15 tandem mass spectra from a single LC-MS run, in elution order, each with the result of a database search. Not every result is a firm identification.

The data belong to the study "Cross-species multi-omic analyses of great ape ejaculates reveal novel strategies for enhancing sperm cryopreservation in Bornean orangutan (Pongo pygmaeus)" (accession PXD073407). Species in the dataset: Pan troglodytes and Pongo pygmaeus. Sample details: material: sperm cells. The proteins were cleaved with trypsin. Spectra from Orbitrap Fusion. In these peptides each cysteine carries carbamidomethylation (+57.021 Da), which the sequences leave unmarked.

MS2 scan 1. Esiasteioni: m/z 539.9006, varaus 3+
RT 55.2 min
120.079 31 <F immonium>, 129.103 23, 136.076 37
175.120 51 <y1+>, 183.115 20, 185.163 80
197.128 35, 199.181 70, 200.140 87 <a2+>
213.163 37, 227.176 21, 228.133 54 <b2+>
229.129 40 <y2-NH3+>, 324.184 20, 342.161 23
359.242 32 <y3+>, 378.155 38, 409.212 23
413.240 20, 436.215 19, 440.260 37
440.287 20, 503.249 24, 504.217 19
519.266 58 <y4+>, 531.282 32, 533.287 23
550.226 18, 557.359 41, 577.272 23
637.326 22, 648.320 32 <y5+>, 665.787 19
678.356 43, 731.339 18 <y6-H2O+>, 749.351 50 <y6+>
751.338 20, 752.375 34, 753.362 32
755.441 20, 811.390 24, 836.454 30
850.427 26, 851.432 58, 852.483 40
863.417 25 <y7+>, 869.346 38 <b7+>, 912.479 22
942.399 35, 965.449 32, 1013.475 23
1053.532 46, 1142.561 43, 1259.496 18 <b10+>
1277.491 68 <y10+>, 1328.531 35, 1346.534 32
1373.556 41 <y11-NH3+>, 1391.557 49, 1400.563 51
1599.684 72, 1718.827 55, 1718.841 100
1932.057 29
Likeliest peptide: NLLFNDNTECLAR + a potassium ion in place of a proton (+37.956 Da) (site open)
Estimated confidence: 90%
Also possible: -
Neutral mass: 1616.680 Da

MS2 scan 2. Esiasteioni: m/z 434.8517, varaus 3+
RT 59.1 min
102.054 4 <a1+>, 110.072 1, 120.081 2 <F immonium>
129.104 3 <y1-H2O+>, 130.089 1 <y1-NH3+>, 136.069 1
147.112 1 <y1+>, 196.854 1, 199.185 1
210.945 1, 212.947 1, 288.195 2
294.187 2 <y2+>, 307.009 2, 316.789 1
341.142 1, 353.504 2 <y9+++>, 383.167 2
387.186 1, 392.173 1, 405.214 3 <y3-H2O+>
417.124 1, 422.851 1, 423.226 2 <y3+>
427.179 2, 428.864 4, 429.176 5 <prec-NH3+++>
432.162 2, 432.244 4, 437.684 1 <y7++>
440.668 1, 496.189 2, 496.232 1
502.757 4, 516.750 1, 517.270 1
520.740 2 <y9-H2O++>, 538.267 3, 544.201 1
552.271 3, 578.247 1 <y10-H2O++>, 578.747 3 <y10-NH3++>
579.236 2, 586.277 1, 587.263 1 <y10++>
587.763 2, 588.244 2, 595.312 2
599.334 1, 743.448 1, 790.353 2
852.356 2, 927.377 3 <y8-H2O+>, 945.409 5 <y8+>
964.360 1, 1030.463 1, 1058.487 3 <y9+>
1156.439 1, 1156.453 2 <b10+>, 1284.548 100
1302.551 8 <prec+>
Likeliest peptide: EDIANLADEFK plus a calcium ion in place of two protons (+37.947 Da), site not determined
Estimated confidence: 90%
Also possible: -
Neutral mass: 1301.533 Da

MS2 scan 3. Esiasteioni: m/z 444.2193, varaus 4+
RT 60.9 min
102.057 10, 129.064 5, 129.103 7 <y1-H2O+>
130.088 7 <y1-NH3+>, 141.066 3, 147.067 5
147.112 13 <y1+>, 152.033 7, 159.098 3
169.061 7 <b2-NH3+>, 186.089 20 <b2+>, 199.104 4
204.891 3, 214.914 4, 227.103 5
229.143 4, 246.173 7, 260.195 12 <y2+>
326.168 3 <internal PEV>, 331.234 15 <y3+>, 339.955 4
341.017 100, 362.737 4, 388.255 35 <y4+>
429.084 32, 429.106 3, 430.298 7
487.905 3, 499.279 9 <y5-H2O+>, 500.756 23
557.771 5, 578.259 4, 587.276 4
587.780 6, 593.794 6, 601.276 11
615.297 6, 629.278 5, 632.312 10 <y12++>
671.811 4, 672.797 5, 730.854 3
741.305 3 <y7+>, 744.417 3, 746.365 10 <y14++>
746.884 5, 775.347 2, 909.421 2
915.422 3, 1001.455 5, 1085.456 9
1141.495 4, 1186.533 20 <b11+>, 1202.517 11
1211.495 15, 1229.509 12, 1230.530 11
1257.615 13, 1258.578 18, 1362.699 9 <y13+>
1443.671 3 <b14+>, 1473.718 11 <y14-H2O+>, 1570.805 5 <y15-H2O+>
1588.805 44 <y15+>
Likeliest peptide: GQPEVPAQLLDAEGAIK with a calcium ion in place of two protons (+37.947 Da); the site is not settled
Estimated confidence: 90%
Also possible: -
Neutral mass: 1772.848 Da

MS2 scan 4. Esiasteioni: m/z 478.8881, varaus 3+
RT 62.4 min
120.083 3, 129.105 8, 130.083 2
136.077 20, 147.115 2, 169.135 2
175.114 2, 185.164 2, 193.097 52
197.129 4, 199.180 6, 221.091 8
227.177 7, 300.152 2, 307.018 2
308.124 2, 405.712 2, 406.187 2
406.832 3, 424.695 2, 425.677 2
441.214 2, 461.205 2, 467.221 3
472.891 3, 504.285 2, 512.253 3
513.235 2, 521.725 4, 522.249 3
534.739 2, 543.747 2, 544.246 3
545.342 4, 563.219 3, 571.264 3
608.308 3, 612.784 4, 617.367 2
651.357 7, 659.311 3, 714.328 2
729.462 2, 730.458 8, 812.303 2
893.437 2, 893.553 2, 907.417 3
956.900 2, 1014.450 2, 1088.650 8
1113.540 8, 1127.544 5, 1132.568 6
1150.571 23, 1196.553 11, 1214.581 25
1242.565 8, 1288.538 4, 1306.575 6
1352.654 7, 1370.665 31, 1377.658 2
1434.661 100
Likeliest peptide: not identified
Neutral mass: 1433.642 Da

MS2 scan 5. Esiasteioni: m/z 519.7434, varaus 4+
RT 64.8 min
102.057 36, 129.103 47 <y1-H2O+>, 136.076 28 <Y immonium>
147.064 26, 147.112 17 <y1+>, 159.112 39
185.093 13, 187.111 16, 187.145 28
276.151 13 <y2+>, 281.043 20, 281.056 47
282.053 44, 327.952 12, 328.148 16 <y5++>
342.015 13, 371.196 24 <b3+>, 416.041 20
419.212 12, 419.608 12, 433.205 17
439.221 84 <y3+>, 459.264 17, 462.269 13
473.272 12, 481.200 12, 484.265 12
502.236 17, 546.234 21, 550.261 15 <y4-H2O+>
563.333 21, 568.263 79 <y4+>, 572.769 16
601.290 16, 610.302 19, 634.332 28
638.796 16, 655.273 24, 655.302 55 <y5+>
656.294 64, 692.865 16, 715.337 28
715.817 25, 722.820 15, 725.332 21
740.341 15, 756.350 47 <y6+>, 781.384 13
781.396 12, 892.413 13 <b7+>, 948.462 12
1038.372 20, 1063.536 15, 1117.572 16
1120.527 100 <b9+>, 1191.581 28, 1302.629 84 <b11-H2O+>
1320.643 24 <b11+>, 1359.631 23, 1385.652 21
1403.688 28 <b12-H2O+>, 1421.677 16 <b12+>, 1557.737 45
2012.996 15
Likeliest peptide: IQEIIEQLDVTTSEYEK plus a calcium ion in place of two protons (+37.947 Da), site not determined
Estimated confidence: 90%
Also possible: -
Neutral mass: 2074.944 Da

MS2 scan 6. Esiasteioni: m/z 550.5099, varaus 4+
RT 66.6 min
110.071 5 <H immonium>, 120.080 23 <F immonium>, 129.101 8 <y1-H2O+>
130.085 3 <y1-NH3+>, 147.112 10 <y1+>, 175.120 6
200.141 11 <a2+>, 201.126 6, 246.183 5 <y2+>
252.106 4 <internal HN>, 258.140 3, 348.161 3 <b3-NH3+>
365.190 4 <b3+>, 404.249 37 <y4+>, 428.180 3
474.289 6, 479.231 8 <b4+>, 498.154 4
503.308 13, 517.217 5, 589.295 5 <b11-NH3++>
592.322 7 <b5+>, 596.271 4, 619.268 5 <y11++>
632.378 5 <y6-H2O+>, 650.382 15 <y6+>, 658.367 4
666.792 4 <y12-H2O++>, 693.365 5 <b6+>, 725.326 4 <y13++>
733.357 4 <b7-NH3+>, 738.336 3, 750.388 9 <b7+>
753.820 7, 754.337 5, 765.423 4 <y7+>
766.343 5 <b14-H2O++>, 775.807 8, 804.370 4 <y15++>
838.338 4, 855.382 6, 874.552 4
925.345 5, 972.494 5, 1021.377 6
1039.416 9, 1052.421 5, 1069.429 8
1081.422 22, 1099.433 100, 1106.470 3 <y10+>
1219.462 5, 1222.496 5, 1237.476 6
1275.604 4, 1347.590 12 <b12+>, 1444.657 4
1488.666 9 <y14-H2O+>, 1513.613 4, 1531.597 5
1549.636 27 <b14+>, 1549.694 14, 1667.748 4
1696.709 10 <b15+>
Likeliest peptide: NLHNITGVLMTDSDFVSAVK with a calcium ion in place of two protons (+37.947 Da) (unlocalised)
Estimated confidence: 90%
Also possible: -
Neutral mass: 2198.010 Da

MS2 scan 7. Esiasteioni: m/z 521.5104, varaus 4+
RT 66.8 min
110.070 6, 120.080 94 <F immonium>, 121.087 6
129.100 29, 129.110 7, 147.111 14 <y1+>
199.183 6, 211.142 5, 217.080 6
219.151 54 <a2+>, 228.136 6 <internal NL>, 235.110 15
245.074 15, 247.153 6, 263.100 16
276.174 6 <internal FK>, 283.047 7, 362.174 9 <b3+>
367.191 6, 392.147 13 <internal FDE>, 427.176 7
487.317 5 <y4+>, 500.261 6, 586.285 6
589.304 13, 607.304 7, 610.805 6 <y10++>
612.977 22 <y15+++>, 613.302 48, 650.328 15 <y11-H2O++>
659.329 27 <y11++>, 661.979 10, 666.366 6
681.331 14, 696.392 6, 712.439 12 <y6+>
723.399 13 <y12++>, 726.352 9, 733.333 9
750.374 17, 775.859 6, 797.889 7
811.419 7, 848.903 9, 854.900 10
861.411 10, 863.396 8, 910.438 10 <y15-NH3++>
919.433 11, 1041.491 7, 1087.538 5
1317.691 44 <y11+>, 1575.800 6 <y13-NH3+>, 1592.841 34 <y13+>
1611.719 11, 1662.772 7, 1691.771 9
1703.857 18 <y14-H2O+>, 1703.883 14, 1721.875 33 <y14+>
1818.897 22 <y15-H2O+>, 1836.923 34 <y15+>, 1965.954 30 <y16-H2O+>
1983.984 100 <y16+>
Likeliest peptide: VFDEFKPLVEEPQNLIK with a calcium ion in place of two protons (+37.947 Da) (unlocalised)
Estimated confidence: 90%
Also possible: -
Neutral mass: 2082.012 Da

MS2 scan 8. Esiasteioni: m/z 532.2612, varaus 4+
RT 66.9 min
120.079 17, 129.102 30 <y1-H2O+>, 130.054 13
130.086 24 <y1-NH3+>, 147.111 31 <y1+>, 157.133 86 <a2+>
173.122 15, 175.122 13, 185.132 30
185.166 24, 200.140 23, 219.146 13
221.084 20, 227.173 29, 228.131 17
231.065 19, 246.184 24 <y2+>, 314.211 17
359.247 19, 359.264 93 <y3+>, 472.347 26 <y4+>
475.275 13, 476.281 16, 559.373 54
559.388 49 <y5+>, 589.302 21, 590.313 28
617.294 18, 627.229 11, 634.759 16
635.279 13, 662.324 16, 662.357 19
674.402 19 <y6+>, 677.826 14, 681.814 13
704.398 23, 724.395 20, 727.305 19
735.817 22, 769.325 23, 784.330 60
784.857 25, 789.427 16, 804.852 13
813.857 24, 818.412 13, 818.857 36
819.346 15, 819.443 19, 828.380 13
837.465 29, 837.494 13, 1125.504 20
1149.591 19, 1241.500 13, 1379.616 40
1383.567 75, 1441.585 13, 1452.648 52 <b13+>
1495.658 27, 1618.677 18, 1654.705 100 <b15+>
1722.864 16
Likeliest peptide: AILQQLGLNSTCDDSILVK + a calcium ion in place of two protons (+37.947 Da) (site open)
Estimated confidence: 40%
Also possible: -
Neutral mass: 2125.016 Da

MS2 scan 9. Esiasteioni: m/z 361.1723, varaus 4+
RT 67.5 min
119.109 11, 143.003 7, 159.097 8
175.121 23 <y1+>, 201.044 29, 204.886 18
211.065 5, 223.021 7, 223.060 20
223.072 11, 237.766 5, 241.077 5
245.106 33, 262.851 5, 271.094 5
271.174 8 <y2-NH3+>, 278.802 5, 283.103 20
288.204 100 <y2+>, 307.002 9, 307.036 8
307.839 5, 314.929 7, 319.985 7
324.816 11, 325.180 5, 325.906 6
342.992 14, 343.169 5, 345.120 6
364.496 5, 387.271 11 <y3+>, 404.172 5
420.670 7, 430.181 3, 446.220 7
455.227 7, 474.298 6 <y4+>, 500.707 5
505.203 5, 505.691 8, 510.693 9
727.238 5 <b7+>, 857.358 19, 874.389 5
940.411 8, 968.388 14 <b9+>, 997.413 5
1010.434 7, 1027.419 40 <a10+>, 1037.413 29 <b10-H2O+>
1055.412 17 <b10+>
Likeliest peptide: GCSVGEVLQSVLR, carrying a calcium ion in place of two protons (+37.947 Da) at an undetermined site
Estimated confidence: 40%
Also possible: -
Neutral mass: 1440.660 Da

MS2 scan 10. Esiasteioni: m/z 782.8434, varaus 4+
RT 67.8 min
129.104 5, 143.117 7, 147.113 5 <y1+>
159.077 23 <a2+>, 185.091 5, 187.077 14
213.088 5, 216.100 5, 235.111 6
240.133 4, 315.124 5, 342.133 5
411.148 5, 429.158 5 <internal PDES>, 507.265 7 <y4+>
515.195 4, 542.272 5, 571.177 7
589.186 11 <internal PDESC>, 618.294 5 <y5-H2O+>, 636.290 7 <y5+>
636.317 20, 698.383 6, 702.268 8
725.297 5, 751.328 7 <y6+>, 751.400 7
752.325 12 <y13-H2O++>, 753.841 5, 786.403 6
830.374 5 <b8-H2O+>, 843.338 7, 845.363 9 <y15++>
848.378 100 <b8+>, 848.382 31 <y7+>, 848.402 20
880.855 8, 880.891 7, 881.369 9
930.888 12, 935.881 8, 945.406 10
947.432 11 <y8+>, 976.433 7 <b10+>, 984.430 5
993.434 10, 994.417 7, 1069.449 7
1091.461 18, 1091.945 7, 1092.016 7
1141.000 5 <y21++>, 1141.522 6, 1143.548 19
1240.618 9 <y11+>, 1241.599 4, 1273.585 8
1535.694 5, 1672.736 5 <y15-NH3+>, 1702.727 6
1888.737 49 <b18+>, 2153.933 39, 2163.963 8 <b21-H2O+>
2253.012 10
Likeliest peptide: DAQSFVEAAGTTNFPANEPPVVPDESCLK + a calcium ion in place of two protons (+37.947 Da) (site open)
Estimated confidence: 40%
Also possible: -
Neutral mass: 3127.344 Da

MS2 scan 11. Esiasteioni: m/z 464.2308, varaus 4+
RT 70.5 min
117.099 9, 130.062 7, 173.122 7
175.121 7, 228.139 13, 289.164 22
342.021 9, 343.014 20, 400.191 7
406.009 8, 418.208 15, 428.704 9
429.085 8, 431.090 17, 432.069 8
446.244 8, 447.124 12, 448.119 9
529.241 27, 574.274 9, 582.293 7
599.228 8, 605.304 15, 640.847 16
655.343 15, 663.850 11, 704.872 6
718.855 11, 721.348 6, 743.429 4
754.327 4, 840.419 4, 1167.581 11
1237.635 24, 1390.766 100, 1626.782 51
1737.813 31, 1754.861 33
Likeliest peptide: unassigned
Neutral mass: 1852.894 Da

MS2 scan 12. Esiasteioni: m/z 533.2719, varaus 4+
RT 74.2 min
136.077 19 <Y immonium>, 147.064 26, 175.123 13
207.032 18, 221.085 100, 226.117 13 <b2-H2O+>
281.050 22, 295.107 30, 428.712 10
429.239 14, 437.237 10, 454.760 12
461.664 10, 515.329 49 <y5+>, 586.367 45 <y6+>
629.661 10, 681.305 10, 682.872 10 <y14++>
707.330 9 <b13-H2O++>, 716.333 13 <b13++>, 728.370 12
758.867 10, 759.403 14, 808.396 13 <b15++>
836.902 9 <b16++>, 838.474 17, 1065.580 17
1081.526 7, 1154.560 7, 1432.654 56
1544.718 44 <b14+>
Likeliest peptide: DKPVYYALEGSVAIAGAVIR + a calcium ion in place of two protons (+37.947 Da) (site open)
Estimated confidence: 40%
Also possible: -
Neutral mass: 2129.058 Da

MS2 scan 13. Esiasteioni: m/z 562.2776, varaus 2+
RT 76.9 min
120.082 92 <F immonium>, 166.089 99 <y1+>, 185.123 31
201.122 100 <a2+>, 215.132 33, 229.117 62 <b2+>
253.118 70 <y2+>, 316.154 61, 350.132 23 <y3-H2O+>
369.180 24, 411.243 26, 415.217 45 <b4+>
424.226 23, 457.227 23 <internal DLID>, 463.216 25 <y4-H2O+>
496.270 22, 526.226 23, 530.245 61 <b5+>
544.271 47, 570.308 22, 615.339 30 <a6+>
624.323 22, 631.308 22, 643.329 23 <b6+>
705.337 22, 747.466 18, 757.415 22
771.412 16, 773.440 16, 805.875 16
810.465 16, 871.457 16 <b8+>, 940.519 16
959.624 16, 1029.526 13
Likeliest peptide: EVVSDLIDSF
Estimated confidence: 90%
Also possible: -
Calculated mass: 1122.5445 Da
Protein's organism: Pan troglodytes
Neutral mass: 1122.541 Da
Order taken from the database: E1-V2, V3-S4, I7-D8

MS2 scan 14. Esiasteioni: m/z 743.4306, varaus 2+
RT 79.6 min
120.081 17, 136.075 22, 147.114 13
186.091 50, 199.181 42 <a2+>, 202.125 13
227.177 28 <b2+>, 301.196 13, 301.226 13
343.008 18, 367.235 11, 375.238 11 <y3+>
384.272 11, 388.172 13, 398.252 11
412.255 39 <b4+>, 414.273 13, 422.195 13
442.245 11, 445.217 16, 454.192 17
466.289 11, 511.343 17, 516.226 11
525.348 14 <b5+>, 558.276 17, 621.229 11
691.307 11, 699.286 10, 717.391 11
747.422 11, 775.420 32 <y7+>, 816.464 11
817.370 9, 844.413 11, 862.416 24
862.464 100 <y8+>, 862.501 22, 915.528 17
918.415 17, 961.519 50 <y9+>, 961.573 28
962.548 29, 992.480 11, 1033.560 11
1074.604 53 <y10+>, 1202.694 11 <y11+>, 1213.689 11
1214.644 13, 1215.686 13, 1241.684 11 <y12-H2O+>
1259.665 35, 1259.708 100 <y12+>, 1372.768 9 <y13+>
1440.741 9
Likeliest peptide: LIGQIVSS(+27.99)ITASLR
Estimated confidence: 50%
Also possible: LIGQIVSSIT(+27.99)ASLR [25%]
Neutral mass: 1484.847 Da

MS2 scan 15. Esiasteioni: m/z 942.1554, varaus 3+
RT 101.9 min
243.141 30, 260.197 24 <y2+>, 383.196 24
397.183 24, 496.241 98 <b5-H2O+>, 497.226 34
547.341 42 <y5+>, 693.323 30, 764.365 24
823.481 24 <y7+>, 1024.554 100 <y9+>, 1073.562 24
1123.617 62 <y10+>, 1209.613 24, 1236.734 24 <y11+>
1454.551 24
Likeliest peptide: ESPTVPVADNATIEYIVNSIYTSVLK at M+1
Estimated confidence: 60%
Also possible: -
Neutral mass: 2823.444 Da (M+1 peak)